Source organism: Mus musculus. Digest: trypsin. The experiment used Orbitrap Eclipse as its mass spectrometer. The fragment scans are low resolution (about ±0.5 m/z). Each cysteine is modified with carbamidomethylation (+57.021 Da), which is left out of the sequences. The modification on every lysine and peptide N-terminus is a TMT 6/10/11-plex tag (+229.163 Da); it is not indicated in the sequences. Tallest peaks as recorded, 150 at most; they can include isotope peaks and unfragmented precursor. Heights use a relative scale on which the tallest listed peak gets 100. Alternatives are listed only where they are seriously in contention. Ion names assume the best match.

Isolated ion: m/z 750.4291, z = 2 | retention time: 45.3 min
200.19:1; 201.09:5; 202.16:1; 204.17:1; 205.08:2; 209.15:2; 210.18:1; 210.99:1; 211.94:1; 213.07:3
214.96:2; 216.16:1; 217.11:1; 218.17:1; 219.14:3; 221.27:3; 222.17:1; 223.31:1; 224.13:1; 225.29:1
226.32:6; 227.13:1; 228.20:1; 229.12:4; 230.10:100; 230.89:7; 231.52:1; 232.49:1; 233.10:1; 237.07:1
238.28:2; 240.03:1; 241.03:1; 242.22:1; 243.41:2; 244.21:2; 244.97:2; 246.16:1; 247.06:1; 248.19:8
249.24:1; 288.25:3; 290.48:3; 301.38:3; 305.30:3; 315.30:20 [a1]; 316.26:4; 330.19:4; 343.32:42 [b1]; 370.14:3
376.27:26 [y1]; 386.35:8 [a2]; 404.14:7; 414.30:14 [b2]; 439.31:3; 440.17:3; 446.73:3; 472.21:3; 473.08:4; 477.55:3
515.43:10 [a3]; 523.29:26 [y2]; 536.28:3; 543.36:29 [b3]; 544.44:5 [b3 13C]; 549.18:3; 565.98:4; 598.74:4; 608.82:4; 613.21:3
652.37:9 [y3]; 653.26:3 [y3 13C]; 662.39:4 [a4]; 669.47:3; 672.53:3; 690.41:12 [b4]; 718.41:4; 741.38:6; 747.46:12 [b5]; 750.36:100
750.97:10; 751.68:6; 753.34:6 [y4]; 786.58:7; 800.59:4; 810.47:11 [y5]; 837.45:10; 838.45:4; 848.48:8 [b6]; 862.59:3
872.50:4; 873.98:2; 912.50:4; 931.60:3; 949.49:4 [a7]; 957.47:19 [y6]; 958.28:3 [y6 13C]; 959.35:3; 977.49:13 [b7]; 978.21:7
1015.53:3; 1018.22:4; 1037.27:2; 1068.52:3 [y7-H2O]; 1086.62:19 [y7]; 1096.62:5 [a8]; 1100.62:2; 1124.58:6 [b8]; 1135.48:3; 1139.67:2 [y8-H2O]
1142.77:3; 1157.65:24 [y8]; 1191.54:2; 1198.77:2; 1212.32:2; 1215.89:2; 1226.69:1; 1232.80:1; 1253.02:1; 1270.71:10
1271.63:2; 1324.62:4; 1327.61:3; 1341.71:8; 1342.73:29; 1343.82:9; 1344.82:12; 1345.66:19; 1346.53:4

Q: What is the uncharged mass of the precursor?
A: Applying (m/z − 1.00728) × 2 yields 1498.844 Da.

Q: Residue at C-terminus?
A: K, that is, lysine.

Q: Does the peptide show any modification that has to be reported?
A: No.

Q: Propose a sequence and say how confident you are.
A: {"LAEFGTEFK": 0.99}

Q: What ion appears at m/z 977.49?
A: m/z 977.49 is identified as b7, representing the first 7 residues (LAEFGTE), charge 1+.

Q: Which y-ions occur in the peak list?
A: y1, y2, y3, y4, y5, y6, y7 and y8.